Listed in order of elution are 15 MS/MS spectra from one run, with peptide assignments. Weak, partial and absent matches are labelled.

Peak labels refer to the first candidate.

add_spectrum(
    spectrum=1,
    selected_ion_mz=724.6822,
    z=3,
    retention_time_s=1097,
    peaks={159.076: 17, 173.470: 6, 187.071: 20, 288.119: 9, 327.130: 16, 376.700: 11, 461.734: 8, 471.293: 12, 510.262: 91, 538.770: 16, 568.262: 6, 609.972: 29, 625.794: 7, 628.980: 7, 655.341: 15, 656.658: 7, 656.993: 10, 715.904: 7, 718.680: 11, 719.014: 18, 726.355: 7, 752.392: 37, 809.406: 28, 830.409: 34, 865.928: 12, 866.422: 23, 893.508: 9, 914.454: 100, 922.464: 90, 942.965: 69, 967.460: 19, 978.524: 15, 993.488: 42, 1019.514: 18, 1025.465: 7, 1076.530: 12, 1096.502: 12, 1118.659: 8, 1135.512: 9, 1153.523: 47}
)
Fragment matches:
a2	159.076
b2	187.071
b3	288.119
b4-H2O	327.130
y8^2	376.700
y10^2	461.734
y11^2	510.262
y12^2	538.770
b13-H2O^2	568.262
b14^2	625.794
y21^3	628.980
y7	655.341
precursor-H2O^3	718.680
precursor-NH3^3	719.014
b8	726.355
y8	752.392
y9	809.406
y18^2	830.409
y19^2	865.928
y20^2	914.454
y10	922.464
y21^2	942.965
y22^2	993.488
y11	1019.514
b11	1025.465
y12	1076.530
b12	1096.502
b13-H2O	1135.512
b13	1153.523
Proposed sequence: GETGPAGRP(ox)GEAGPP(ox)GPPGPAGEK
Confidence: more likely than not
Next best: none
Measured neutral mass: 2171.025 Da

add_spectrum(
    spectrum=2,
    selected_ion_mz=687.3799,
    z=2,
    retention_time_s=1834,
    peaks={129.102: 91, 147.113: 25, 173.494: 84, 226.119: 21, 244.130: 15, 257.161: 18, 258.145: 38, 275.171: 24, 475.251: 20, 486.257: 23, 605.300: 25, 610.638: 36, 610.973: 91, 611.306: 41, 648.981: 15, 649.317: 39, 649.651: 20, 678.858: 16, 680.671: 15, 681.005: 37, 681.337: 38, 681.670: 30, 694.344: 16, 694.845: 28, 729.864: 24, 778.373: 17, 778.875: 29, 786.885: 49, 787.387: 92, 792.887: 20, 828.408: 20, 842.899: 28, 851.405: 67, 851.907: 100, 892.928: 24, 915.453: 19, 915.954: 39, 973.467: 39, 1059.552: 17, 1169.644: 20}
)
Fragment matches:
y1-H2O	129.102
y1	147.113
precursor-NH3^2	678.858
y9	1059.552
Proposed sequence: KK(cm)EEEELVALK
Confidence: less likely
Next best: K(cm)KEEEELVALK [less likely]
The fragments leave the site open.
Measured neutral mass: 1372.745 Da

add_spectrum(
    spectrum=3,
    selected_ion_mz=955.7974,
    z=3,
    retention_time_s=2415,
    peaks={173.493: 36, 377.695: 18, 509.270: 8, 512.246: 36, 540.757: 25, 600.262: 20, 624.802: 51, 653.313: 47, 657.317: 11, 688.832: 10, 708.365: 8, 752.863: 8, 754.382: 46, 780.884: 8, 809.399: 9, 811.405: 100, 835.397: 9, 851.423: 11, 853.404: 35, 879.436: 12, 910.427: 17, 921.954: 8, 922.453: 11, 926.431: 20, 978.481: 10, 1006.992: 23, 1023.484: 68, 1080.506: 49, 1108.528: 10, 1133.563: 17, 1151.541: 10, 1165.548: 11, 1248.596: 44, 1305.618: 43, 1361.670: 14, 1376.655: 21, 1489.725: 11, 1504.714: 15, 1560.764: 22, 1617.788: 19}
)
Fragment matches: no assignments
Proposed sequence: none found
Measured neutral mass: 2864.370 Da

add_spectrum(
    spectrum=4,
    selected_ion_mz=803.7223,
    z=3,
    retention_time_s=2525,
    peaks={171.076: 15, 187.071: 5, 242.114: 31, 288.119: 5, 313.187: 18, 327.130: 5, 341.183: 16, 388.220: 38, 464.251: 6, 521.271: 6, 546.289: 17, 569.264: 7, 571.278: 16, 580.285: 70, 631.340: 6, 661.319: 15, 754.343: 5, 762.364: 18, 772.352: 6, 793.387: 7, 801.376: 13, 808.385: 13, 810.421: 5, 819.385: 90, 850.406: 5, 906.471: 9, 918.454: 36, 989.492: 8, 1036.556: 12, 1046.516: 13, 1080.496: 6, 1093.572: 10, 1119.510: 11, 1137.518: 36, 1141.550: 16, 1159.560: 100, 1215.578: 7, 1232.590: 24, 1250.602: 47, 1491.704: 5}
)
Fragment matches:
int P(ox)G	171.076
b2	187.071
int P(ox)GA	242.114
b3	288.119
b4-H2O	327.130
int PVGS	341.183
y4	388.220
int PP(ox)GPV	464.251
int PP(ox)GPVG	521.271
y6	546.289
y13-H2O^2	571.278
y13^2	580.285
y7	661.319
y8	762.364
b9	808.385
y9	819.385
y10	918.454
y11	989.492
y12	1046.516
b12	1080.496
b13-H2O	1119.510
b13	1137.518
y13-H2O	1141.550
y13	1159.560
b14-H2O	1232.590
b14	1250.602
b17	1491.704
Proposed sequence: GETGPP(ox)GPVGSQGLP(ox)GAVGTDGTP(ox)GAK
Confidence: more likely than not
Next best: none
Measured neutral mass: 2408.145 Da

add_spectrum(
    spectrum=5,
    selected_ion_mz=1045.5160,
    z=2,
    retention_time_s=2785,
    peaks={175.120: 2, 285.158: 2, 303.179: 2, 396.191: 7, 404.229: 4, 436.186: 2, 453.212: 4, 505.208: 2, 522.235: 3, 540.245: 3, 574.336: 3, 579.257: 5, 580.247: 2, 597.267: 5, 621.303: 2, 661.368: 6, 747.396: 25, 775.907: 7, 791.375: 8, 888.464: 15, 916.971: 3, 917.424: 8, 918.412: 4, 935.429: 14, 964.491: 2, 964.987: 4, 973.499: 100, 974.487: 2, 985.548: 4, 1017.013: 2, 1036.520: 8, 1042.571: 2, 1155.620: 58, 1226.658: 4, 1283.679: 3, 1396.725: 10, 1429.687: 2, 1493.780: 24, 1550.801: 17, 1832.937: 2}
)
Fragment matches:
y1	175.120
y3	303.179
int P(ox)GPQ	396.191
y4	404.229
int P(ox)GPQG	453.212
b6-H2O	522.235
b6	540.245
y6	574.336
b7-H2O	579.257
b7	597.267
y7	661.368
y17^2	747.396
y18^2	775.907
y20^2	888.464
y21^2	916.971
b11-H2O	917.424
b11	935.429
y22-H2O^2	964.491
y22-NH3^2	964.987
y22^2	973.499
y11	985.548
y23^2	1017.013
precursor-H2O^2	1036.520
y12	1042.571
y13	1155.620
y14	1226.658
y15	1283.679
y16	1396.725
b17	1429.687
y17	1493.780
y18	1550.801
y21	1832.937
Proposed sequence: GSP(ox)GPQGPP(ox)GAP(ox)GPGGISGITGAR
Confidence: more likely than not
Next best: none
Measured neutral mass: 2089.017 Da

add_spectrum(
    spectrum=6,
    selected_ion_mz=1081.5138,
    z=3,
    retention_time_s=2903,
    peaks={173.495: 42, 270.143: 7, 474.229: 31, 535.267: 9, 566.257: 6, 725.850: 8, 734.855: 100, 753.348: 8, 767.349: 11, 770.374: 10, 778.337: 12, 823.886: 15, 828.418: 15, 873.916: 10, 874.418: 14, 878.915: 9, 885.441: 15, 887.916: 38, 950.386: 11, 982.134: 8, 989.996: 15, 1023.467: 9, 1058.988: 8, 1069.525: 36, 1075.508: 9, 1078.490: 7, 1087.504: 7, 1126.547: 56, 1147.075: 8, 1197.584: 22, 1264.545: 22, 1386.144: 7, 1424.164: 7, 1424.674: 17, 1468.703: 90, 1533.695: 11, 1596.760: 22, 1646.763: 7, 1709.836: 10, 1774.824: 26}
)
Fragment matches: no assignments
Proposed sequence: no reliable match
Measured neutral mass: 3241.520 Da

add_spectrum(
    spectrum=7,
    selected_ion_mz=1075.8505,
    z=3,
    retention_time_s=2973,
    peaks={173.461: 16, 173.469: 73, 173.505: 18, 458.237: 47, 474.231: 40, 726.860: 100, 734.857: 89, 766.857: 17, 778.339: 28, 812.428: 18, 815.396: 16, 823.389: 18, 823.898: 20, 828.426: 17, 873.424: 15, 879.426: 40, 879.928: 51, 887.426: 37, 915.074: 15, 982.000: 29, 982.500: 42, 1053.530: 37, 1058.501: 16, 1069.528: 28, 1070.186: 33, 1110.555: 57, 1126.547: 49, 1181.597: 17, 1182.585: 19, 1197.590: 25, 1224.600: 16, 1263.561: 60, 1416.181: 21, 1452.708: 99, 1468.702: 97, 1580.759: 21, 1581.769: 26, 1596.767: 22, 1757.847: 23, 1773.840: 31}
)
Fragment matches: no assignments
Proposed sequence: no reliable match
Measured neutral mass: 3224.530 Da

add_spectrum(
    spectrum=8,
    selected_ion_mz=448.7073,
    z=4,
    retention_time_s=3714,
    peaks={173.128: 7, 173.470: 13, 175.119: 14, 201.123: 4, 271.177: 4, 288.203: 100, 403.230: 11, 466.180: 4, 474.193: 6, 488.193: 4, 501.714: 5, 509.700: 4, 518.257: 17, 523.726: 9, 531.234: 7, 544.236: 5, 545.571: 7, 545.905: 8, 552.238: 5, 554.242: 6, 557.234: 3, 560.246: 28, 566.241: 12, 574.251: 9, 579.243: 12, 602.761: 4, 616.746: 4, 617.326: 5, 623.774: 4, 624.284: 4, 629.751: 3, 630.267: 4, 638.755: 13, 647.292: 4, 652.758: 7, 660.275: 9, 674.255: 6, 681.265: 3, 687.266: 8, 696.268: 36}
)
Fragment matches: no assignments
Proposed sequence: unidentified
Measured neutral mass: 1790.800 Da

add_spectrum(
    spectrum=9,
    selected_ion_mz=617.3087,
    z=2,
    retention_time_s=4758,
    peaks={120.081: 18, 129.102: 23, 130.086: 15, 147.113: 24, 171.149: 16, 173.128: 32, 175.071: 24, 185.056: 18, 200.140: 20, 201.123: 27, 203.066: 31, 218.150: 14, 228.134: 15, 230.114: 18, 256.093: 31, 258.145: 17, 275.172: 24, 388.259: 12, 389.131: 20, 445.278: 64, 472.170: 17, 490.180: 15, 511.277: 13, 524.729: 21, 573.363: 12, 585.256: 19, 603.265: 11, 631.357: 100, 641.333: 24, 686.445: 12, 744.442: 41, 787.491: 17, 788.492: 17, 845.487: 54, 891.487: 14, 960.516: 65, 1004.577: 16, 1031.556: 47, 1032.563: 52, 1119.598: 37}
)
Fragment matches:
y1-H2O	129.102
y1-NH3	130.086
y1	147.113
a2	175.071
b2-H2O	185.056
b2	203.066
b3-H2O	256.093
y2-NH3	258.145
y2	275.172
y3	388.259
b4	389.131
y4	445.278
b5-H2O	472.170
b5	490.180
b6-H2O	585.256
b6	603.265
y5	631.357
y6	744.442
y7	845.487
y8	960.516
y9	1031.556
y9 iso1	1032.563
Proposed sequence: N(deam)SADTLWGIQK
Confidence: almost certain
Next best: none
Measured neutral mass: 1232.603 Da
Order not shown by the fragments: N1-S2

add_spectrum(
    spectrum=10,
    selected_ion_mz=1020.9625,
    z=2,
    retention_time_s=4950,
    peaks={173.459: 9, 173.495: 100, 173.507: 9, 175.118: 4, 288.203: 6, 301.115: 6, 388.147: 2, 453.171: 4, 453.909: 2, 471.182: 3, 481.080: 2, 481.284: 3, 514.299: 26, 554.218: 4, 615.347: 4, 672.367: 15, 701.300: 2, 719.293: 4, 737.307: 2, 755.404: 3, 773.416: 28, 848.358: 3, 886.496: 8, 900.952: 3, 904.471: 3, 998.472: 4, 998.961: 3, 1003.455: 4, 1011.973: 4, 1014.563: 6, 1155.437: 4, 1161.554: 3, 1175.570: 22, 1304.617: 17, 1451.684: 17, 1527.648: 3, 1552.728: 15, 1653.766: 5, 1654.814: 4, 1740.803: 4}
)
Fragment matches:
y1	175.118
y2	288.203
b3	301.115
b4	388.147
b5-H2O	471.182
y4	514.299
y5	615.347
y6	672.367
b7-H2O	719.293
b7	737.307
y7-H2O	755.404
y7	773.416
b8-H2O	848.358
y8	886.496
precursor-H2O^2	1011.973
y9	1014.563
b10	1155.437
y10	1175.570
y11	1304.617
y12	1451.684
b14	1527.648
y13	1552.728
y14	1653.766
y15	1740.803
Proposed sequence: N(deam)GQSTTFEC(cm)QITGTPEIR
Confidence: almost certain
Next best: none
Measured neutral mass: 2039.910 Da
Order not shown by the fragments: N1-Q3, P15-E16

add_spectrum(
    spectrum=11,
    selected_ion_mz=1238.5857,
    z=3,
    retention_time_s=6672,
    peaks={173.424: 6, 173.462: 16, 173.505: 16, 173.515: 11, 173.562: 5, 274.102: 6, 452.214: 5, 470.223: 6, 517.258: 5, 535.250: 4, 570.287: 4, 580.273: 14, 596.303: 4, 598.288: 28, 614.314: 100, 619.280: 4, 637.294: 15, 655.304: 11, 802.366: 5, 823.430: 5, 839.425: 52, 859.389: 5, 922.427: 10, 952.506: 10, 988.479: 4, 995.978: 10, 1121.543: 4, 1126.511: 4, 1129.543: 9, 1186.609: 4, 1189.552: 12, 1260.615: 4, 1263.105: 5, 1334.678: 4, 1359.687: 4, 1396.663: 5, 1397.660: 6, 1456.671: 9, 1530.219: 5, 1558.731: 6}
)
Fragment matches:
b3	274.102
int PPQE	452.214
a7	570.287
b7-H2O	580.273
b7	598.288
b8-H2O	637.294
b8	655.304
y7	823.430
y11	1397.660
y30^2	1530.219
y31^2	1558.731
Proposed sequence: TGDAGPVGPPGPPGPPGPPGPPSGGFDFS(ph)FLPQPPQEK
Confidence: about even
Next best: none
Measured neutral mass: 3712.735 Da

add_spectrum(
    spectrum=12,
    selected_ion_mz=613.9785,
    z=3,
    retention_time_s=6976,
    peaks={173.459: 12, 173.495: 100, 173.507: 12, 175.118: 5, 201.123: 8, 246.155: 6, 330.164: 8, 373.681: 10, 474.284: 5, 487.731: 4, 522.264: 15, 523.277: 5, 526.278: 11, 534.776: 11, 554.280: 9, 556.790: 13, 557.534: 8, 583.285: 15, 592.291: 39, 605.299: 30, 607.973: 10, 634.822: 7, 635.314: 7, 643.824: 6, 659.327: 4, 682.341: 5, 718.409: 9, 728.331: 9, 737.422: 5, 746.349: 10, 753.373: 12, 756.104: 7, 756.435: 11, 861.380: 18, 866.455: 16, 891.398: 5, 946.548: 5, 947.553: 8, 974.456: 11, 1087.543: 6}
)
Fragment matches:
y1	175.118
y2	246.155
precursor-H2O^3	607.973
y6	753.373
b7	861.380
y7	866.455
b8	974.456
b9	1087.543
Proposed sequence: C(cm)P(ox)TQFPLILWHPSAR
Confidence: less likely
Next best: C(cm)PTQFP(ox)LILWHPSAR [less likely]
The fragments leave the site open.
Measured neutral mass: 1838.914 Da

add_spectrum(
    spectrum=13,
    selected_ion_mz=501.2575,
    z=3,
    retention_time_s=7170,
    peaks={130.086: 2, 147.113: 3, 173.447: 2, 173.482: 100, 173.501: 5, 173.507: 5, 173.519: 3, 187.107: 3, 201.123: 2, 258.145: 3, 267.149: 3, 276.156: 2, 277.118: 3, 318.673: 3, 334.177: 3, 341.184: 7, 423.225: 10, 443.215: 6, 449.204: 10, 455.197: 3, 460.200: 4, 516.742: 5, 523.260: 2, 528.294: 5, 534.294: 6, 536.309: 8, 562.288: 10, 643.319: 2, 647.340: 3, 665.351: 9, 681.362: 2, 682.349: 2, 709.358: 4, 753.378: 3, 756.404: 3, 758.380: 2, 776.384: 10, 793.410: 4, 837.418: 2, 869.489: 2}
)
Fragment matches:
y1-NH3	130.086
y1	147.113
y2-H2O	258.145
y2	276.156
b2	334.177
y3	423.225
b3	449.204
a4	534.294
y4	536.309
b4	562.288
y5-H2O	647.340
y5	665.351
a5	681.362
b5	709.358
y6-NH3	776.384
y6	793.410
b6	837.418
Proposed sequence: FK(cm)DIFQEIFEK
Confidence: more likely than not
Next best: none
Measured neutral mass: 1500.751 Da

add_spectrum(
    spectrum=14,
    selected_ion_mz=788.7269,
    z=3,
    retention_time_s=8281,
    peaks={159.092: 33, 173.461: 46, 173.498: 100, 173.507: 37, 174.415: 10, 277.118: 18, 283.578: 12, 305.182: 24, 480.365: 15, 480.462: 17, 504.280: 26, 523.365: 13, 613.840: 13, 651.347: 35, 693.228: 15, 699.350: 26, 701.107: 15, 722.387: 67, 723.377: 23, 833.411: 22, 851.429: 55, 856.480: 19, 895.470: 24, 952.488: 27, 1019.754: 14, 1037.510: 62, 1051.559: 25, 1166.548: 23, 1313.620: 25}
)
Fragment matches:
imm W	159.092
int FE	277.118
y3	305.182
y5	504.280
y6	651.347
b6	699.350
y7	722.387
y15^2	833.411
y8	851.429
b8	895.470
b9	952.488
y9	1037.510
b10	1051.559
y10	1166.548
y11	1313.620
Proposed sequence: QIVWN(deam)GPVGVFEWEAFAQGTK
Confidence: highly likely
Next best: none
Measured neutral mass: 2363.159 Da
Order not shown by the fragments: Q1-G6, P7-V8, A17-Q18, G19-K21

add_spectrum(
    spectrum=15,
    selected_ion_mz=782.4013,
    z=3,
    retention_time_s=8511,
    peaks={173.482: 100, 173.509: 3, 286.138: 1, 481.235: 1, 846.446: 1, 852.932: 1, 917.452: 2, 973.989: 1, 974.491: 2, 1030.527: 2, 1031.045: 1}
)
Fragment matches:
b3	286.138
y7	846.446
y14^2	852.932
y15^2	917.452
y16^2	973.989
y16^2 iso1	974.491
y17^2	1030.527
Proposed sequence: N(deam)GLLLEELEEMKVALEQTER
Confidence: highly likely
Next best: none
Measured neutral mass: 2344.182 Da
Order not shown by the fragments: N1-L3, E7-V13, A14-R20

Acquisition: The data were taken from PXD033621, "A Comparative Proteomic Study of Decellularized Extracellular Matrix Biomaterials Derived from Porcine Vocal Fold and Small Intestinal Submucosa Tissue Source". This sample is of Sus scrofa origin. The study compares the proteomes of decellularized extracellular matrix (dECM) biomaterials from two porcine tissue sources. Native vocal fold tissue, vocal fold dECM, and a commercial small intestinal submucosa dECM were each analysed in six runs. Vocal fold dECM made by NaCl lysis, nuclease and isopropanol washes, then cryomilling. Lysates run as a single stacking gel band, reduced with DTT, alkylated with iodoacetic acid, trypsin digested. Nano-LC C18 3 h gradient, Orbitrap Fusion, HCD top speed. Conditions of this sample: material: vocal fold; treatment: native (not decellularized). Proteins were proteolysed with trypsin. The mass spectrometer was Orbitrap Fusion.